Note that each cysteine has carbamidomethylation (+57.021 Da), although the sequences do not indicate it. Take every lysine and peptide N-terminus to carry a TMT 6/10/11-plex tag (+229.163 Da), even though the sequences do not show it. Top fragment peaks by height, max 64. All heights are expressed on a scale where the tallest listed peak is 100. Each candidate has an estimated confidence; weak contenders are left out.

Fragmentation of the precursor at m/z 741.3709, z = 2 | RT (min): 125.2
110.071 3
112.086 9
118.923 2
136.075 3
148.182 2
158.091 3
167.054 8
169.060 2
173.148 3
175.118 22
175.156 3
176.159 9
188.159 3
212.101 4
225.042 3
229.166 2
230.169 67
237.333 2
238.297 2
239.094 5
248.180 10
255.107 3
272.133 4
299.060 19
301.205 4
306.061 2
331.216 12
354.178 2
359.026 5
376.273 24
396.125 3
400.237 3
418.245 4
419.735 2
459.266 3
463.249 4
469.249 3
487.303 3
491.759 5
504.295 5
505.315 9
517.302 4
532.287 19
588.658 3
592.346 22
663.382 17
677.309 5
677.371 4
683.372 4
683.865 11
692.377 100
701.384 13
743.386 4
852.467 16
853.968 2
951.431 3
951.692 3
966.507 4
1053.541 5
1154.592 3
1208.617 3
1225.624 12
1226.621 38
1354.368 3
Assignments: 175.12 (y1), 459.27 (y4), 331.22 (b1), 418.25 (b2), 532.29 (b3), 743.39 (b5), 158.09 (y1-NH3), 272.13 (y2-NH3), 852.47 (y8-H3PO4), 966.51 (y9-H3PO4), 1053.54 (y10-H3PO4), 400.24 (b2-H2O), 504.30 (a3), 692.38 (parent-H3PO4++), 112.09 (imm. R-NH3), 230.17 (tag ion)
Sequences that fit: {"TSNPNLS(+79.97)GINR": "confident"}
Mods: phosphorylation on S7
Elemental formula: C55[13C]4H102N18[15N]O23P
Calculated mass: 1480.7238 Da
Backbone bonds with an ion: 6 of 10
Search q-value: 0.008
Taxon: Chlamydomonas reinhardtii

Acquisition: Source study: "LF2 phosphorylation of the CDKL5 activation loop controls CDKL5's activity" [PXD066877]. Source species: Chlamydomonas reinhardtii. Recorded for this sample: method: TMT 6-plex, Q Exactive Plus. Digestion was done with trypsin. Ions fragmented via HCD.